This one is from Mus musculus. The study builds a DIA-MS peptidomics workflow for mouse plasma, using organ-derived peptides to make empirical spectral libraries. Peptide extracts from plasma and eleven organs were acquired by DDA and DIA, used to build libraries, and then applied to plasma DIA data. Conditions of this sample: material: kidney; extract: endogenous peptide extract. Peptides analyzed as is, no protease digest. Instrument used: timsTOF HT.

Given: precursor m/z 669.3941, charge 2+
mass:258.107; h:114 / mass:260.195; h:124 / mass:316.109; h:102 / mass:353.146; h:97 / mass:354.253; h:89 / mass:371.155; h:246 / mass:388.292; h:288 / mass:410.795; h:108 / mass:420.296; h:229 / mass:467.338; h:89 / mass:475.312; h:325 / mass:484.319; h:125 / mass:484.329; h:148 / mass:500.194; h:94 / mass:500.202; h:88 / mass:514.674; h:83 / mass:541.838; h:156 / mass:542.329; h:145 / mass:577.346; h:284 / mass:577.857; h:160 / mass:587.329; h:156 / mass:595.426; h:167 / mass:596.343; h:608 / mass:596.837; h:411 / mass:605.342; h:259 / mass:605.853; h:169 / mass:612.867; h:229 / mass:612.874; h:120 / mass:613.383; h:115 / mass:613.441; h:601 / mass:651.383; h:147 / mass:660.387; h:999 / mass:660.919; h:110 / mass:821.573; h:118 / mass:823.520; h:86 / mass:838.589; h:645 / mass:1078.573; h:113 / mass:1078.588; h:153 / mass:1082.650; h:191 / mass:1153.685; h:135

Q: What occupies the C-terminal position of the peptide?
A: Lysine [K].

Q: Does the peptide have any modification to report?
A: Yes, the peptide bears acetylation on the N-terminus.

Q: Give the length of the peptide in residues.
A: It contains 12 residues.

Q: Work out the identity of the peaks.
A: 260.20: y2 +LK | 388.29: y3 +K | 613.44: y5 +PK | 838.59: y7 +PK | 484.32: y8^2+ +E | 1082.65: y9 +D | 541.84: y9^2+ | 1153.69: y10 +A | 577.35: y10^2+ | 612.87: y11^2+ +A | 371.16: b4 | 500.20: b5 +E | 1078.59: b10 | 596.34: b11^2+ +L | 821.57: y7-NH3 | 475.31: y8-H2O^2+ | 353.15: b4-H2O | 587.33: b11-H2O^2+ | 660.39: precursor-H2O^2+ | 258.11: internal AAD | 467.34: internal PKKL

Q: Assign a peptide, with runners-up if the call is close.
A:
* [+42.0106]-AAADEPKPKKLK (confidence 0.99)

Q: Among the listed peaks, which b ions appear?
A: b4, b5, b10 and b11.

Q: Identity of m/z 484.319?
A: m/z 484.319 is assigned as y8^2+, that is, the last 8 residues (EPKPKKLK), charge 2+.

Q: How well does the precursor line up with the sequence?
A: The theoretical value, m/z 669.3930, yields a relative error of +1.6 ppm.